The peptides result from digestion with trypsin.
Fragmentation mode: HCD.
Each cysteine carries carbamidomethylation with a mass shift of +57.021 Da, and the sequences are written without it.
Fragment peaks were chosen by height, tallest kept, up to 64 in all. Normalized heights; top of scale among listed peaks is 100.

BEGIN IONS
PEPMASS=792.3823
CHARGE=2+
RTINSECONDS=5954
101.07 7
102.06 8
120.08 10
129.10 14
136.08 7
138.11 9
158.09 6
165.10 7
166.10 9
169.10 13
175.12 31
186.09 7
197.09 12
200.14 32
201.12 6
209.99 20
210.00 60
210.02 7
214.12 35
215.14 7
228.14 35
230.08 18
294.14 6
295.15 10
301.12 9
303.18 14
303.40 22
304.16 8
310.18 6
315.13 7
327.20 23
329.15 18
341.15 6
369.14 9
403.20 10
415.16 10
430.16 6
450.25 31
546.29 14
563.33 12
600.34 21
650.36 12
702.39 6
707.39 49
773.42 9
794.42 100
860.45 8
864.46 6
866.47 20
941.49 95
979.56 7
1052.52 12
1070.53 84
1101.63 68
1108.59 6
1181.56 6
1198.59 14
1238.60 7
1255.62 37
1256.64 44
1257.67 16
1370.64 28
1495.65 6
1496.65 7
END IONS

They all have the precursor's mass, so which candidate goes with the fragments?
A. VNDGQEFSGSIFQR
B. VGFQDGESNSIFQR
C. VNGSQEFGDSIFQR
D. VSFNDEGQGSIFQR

The answer is VNDGQEFSGSIFQR, option A. Matches (b and y ions) = 14 for A, 6 for B, 7 for C and 6 for D.

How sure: firm
Peak identities: Imm-Q at 101.07 | Imm-E at 102.06 | Imm-F at 120.08 | y1-17 at 158.09 | y1 at 175.12 | internal GQ at 186.09 | b2-17 at 197.09 | internal SI at 201.12 | b2 at 214.12 | internal ND at 230.08 | internal DGQ at 301.12 | y2 at 303.18 | internal GQE at 315.13 | b3 at 329.15 | b4-17 at 369.14 | internal NDGQ at 415.16 | internal DGQE at 430.16 | y3 at 450.25 | y4 at 563.33 | y5 at 650.36 | y6 at 707.39 | y7 at 794.42 | y8 at 941.49 | y9-18 at 1052.52 | y9 at 1070.53 | y10-17 at 1181.56 | y10 at 1198.59 | y11 at 1255.62 | y12 at 1370.64